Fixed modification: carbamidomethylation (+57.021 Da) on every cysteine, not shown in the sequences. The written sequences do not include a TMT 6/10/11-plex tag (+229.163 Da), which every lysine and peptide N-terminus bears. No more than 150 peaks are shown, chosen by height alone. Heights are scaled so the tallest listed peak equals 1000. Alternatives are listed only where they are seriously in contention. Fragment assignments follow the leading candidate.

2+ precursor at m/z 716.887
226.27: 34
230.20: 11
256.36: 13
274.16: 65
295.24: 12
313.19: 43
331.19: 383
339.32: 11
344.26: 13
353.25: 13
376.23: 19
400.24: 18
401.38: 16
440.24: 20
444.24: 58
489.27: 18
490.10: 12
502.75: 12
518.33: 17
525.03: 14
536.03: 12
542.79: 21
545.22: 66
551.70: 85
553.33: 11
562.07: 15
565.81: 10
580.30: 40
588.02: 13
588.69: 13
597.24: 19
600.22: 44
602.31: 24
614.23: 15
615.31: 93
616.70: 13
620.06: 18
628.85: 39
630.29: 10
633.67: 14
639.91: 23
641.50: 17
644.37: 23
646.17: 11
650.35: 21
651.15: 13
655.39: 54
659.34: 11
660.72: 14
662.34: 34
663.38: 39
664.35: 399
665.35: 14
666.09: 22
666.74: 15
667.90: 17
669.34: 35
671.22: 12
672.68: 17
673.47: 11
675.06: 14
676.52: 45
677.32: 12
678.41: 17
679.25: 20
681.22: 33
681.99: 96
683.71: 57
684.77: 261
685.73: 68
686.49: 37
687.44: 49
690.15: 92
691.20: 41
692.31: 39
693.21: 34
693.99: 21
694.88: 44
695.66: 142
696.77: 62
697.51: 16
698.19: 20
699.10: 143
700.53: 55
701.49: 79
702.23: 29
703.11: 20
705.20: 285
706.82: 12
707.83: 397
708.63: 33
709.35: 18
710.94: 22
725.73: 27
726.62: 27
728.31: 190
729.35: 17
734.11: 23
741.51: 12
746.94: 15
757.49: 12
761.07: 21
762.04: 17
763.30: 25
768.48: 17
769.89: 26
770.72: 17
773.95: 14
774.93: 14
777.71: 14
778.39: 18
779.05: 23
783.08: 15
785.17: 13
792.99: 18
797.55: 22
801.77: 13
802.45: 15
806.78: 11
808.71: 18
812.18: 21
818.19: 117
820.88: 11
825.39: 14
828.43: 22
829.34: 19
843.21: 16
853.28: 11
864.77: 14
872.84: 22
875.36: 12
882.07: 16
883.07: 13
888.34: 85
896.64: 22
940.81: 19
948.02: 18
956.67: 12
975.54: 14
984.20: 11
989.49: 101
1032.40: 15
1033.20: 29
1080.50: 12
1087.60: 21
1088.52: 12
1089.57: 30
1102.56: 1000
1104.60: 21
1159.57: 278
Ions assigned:
274.16  y3 +PAS
331.19  y4 +G
444.24  y5 +I
545.22  y6 +T
705.20  y7 +C
818.19  y8 +I
1089.57  y11 +TGI
615.31  b4
728.31  b5 +I
888.34  b6 +C
989.49  b7 +T
1102.56  b8 +I
1159.57  b9 +G
313.19  y4-H2O
700.53  a5
707.83  p-H2O++
729.35  b5 isotope
Matches:
1) NTGIICTIGPAS (prob. 0.99)
Modifications: only the fixed ones
Monoisotopic mass: 1431.7595 Da
Bonds covered: 7 of 11
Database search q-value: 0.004
Protein match: Pyruvate kinase PKM (Pkm, P52480)
Stretches of unproven order: T2-I4, P10-S12

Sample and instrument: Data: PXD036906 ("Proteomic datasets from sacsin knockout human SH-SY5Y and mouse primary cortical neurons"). Organism(s): Mus musculus. For digestion, trypsin was used. Fragment ions were generated by CID. Fragment m/z values are accurate only to about 0.5.